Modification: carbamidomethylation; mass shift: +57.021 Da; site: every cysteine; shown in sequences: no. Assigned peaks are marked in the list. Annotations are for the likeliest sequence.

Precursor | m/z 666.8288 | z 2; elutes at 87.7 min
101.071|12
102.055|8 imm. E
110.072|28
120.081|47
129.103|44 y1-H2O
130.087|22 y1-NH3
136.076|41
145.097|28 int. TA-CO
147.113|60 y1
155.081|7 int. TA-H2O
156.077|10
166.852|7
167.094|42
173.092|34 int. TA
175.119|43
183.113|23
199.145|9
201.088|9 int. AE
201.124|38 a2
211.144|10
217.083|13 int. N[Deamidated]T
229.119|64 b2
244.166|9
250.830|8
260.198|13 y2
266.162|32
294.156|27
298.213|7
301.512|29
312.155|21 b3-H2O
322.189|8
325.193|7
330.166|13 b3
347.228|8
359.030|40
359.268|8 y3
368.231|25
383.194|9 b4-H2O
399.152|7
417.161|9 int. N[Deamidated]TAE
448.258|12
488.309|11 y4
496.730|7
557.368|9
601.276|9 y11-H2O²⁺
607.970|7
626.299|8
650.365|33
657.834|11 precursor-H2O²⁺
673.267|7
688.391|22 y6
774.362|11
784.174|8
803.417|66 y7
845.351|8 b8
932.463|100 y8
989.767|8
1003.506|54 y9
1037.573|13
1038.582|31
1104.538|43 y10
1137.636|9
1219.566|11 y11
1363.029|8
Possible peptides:
1. LN[Deamidated]TAEDAEEVIK: confident
Modifications: deamidation on N2
Chemical formula: C56H93N13O24
Calculated monoisotopic mass: 1331.6456 Da
Mass error: -1.9 ppm
Precursor neutral mass: 1331.643 Da
Order not shown by the fragments: A7-E8

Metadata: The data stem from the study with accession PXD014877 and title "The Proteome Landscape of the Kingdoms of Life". The sample: organism: Gallus gallus; fraction: high-pH fraction 7. Digestion: trypsin. Setup: Q Exactive, HCD.